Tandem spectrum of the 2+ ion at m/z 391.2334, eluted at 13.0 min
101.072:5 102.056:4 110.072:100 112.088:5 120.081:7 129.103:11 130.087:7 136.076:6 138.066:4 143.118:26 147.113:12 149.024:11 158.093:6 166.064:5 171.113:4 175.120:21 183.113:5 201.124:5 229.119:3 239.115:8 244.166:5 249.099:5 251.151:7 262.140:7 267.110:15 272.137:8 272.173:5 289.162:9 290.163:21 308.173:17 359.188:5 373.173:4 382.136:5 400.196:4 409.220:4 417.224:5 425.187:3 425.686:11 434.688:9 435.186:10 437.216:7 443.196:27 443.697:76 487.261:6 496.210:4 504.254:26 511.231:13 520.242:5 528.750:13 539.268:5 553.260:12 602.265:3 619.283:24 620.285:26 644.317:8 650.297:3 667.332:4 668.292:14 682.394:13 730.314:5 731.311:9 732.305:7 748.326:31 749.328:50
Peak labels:
ion	m/z
imm. E	102.06
imm. H	110.07
a2	129.10
y1-17	130.09
y1	147.11
y6	682.39
Candidate sequences:
* VGEIHVK: tentative
Observed mass: 780.452 Da

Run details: Sample from Homo sapiens. The sample: strain: U-2 OS; material: cells. The peptides result from digestion with trypsin. Precursors were fragmented using HCD; instrument: Q Exactive HF.